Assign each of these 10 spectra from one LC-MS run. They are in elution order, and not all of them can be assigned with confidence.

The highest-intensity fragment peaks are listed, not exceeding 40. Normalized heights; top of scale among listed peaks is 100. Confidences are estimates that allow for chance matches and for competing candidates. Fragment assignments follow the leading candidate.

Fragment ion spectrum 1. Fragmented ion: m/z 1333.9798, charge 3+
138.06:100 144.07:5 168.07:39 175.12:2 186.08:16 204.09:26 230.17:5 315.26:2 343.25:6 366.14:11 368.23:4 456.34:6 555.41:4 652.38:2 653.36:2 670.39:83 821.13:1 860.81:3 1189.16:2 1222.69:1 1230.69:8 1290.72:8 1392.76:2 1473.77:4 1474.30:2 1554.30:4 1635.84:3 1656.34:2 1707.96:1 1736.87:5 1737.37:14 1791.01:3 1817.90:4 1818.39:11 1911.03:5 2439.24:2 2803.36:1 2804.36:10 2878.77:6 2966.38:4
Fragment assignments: 175.12 [y1 +R]; 670.39 [y6]; 343.25 [b1 +(tmt)-I]; 456.34 [b2 +I]; 555.41 [b3 +V]; 1707.96 [b13]; 368.23 [y3-NH3]; 652.38 [y6-H2O]; 653.36 [y6-NH3]; 315.26 [a1]; 138.06 [HexNAc fragment oxonium]; 144.07 [HexNAc fragment oxonium]; 168.07 [HexNAc-2H2O oxonium]; 186.08 [HexNAc-H2O oxonium]; 204.09 [HexNAc oxonium]; 366.14 [HexHexNAc oxonium]; 860.81 [Y1+++]; 1189.16 [Y0++]; 1290.72 [Y1++]; 1554.30 [Y4++]; 230.17 [tag ion]
Possible identities:
* (tmt)-IIVPLNNREN(HexNAc4Hex5)ISDPTSPLR (confidence 0.90)
Protein's organism: Homo sapiens
Precursor neutral mass: 3998.918 Da

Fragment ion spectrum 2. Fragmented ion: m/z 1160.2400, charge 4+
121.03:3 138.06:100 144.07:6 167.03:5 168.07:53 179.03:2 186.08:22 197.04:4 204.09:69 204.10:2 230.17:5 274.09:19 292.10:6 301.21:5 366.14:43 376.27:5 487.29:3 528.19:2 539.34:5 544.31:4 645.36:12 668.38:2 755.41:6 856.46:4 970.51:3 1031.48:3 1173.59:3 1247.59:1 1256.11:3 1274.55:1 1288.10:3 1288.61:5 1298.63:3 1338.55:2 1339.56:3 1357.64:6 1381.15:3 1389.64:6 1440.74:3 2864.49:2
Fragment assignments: 376.27 [y1 +K(tmt)]; 539.34 [y2 +Y]; 668.38 [y3 +E]; 755.41 [y4 +S]; 856.46 [y5 +T]; 970.51 [y6 +N]; 301.21 [b1 +(tmt)-A]; 487.29 [b2 +W]; 544.31 [b3 +G]; 645.36 [b4 +T]; 1031.48 [b7 +PC(cam)E]; 1338.55 [b9 +M(ox)C(cam)]; 1274.55 [b9-CH4SO]; 138.06 [HexNAc fragment oxonium]; 144.07 [HexNAc fragment oxonium]; 168.07 [HexNAc-2H2O oxonium]; 186.08 [HexNAc-H2O oxonium]; 204.09 [HexNAc oxonium]; 366.14 [HexHexNAc oxonium]; 528.19 [Hex2HexNAc oxonium]; 1288.10 [Y0++]; 1389.64 [Y1++]; 230.17 [tag ion]; 1288.61 [Y0++ M+1]
Possible identities:
* (tmt)-AWGTPC(cam)EM(ox)C(cam)PAVNTSEYK(tmt) carrying about 2061 Da of N-glycan of unsettled composition, taking the precursor as the M+2 isotope peak (confidence 0.90)
Precursor neutral mass: 4636.931 Da

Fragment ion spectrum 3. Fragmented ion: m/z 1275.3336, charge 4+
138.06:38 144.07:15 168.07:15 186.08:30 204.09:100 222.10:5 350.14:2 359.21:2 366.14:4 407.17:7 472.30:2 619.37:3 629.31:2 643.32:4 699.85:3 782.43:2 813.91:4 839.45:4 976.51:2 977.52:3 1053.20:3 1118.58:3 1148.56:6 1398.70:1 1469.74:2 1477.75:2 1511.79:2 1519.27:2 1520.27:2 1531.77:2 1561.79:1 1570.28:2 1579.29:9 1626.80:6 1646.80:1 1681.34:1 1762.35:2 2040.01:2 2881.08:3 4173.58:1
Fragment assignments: 359.21 [b1 +(tmt)-E]; 472.30 [b2 +L]; 619.37 [b3 +F]; 782.43 [b4 +Y]; 839.45 [b5 +G]; 976.51 [b6 +H]; 1148.56 [b8 +GD]; 643.32 [b9++ +H]; 1398.70 [b10 +L]; 699.85 [b10++]; 1511.79 [b11 +I]; 1626.80 [b12 +D]; 813.91 [b12++]; 2040.01 [b16]; 138.06 [HexNAc fragment oxonium]; 144.07 [HexNAc fragment oxonium]; 168.07 [HexNAc-2H2O oxonium]; 186.08 [HexNAc-H2O oxonium]; 204.09 [HexNAc oxonium]; 366.14 [HexHexNAc oxonium]; 1053.20 [Y1+++]; 1477.75 [Y0++]; 1579.29 [Y1++]; 977.52 [b6 M+1]
Possible identities:
* (tmt)-ELFYGHGDHLIDQGLDVGNLTQQR carrying about 2143 Da of N-glycan of unsettled composition, taking the precursor as the M+1 isotope peak (confidence 0.90)
Precursor neutral mass: 5097.305 Da

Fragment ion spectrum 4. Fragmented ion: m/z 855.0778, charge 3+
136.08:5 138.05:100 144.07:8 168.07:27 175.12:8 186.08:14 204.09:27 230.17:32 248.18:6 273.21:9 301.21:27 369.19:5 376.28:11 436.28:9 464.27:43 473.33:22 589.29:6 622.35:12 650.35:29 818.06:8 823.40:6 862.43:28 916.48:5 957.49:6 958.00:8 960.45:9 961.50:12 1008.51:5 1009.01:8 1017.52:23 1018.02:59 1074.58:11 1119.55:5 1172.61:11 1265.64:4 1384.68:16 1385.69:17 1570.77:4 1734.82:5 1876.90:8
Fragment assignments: none made
Possible identities: no confident match
Precursor neutral mass: 2562.212 Da

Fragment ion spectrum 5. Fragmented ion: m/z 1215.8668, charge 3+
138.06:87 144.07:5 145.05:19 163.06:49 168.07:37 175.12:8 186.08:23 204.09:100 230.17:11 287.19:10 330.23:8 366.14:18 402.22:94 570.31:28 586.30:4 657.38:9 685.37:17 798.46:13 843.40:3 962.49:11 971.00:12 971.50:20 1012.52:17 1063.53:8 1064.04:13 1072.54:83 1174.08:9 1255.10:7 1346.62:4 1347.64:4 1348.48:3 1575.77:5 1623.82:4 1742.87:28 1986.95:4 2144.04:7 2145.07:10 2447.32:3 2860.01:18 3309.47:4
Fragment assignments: 175.12 [y1 +R]; 570.31 [y4 +FTF]; 843.40 [y7 +GTD]; 287.19 [b1 +(tmt)-G]; 402.22 [b2 +D]; 586.30 [b4 +PS]; 685.37 [b5 +V]; 798.46 [b6 +I]; 657.38 [a5]; 138.06 [HexNAc fragment oxonium]; 144.07 [HexNAc fragment oxonium]; 168.07 [HexNAc-2H2O oxonium]; 186.08 [HexNAc-H2O oxonium]; 204.09 [HexNAc oxonium]; 366.14 [HexHexNAc oxonium]; 971.00 [Y0++]; 1072.54 [Y1++]; 1174.08 [Y2++]; 1255.10 [Y3++]; 230.17 [tag ion]; 971.50 [Y0++ M+1]
Possible identities:
* (tmt)-GDPSVISVN(HexNAc2Hex8)GTDFTFR at M+2 (confidence 0.90)
Protein's organism: Homo sapiens
Precursor neutral mass: 3644.579 Da (M+2 peak)

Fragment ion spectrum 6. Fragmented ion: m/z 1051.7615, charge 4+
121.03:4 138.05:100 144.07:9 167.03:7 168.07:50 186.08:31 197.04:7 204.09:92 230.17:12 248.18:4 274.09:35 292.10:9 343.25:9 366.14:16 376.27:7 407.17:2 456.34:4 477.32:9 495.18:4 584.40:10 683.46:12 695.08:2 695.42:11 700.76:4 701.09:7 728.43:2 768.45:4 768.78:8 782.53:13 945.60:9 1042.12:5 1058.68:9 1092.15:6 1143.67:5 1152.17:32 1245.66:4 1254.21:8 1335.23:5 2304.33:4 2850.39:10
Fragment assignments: 376.27 [y1 +K(tmt)]; 477.32 [y2 +T]; 343.25 [b1 +(tmt)-L]; 456.34 [b2 +L]; 584.40 [b3 +Q]; 683.46 [b4 +V]; 782.53 [b5 +V]; 945.60 [b6 +Y]; 1058.68 [b7 +L]; 138.05 [HexNAc fragment oxonium]; 144.07 [HexNAc fragment oxonium]; 168.07 [HexNAc-2H2O oxonium]; 186.08 [HexNAc-H2O oxonium]; 204.09 [HexNAc oxonium]; 366.14 [HexHexNAc oxonium]; 700.76 [Y0+++]; 768.45 [Y1+++]; 1152.17 [Y1++]; 230.17 [tag ion]; 701.09 [Y0+++ M+1]; 768.78 [Y1+++ M+1]
Possible identities:
* (tmt)-LLQVVYLHSNNITK(tmt) with an N-glycan of about 2102 Da, composition not settled, taking the precursor as the M+2 isotope peak (confidence 0.90)
Precursor neutral mass: 4203.017 Da

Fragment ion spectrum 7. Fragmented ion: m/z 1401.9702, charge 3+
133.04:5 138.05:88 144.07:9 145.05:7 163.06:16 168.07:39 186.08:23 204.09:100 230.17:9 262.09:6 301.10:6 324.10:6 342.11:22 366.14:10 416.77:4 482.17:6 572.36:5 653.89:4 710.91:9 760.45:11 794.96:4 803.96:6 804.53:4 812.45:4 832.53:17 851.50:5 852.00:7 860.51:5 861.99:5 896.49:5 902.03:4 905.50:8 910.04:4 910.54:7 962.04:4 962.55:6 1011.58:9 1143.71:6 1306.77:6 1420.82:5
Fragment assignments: none made
Possible identities: none found
Precursor neutral mass: 4202.889 Da

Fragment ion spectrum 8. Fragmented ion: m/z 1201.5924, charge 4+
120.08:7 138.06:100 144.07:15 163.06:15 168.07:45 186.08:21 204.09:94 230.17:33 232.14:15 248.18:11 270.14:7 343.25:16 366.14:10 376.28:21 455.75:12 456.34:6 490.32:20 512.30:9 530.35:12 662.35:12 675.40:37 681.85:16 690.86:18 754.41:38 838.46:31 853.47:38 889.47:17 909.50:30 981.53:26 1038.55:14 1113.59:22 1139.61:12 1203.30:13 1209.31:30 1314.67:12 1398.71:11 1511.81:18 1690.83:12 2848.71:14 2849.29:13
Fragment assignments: none made
Possible identities: unassigned
Precursor neutral mass: 4802.340 Da

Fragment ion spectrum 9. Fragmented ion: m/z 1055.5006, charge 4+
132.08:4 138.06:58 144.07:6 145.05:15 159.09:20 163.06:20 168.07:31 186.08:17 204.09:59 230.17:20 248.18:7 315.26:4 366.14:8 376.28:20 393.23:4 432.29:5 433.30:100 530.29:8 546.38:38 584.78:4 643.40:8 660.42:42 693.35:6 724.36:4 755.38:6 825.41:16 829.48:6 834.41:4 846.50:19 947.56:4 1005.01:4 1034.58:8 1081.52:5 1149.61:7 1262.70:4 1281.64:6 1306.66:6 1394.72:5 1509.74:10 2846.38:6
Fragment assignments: none made
Possible identities: no peptide assigned
Precursor neutral mass: 4217.973 Da

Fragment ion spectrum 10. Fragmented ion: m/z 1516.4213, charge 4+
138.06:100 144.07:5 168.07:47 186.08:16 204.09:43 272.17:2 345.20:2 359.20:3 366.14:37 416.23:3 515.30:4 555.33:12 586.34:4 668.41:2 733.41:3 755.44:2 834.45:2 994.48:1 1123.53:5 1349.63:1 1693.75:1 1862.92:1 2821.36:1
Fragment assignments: none made
Possible identities: no confident match
Precursor neutral mass: 6061.656 Da

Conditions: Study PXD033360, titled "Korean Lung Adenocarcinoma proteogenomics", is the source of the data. The sample material stems from Homo sapiens. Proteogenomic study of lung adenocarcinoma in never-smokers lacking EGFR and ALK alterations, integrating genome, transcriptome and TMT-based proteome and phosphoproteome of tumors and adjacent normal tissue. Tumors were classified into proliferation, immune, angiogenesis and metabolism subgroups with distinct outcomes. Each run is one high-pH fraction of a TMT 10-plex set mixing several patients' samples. Recorded for this sample: material: lung tissue; clinical group: never-smoker lung adenocarcinoma without EGFR or ALK alteration; extract: tryptic peptides, high-pH reversed-phase fraction, global proteome; fraction: 7. Digestion enzyme: trypsin. MS2 spectra: HCD, acquired on Q Exactive.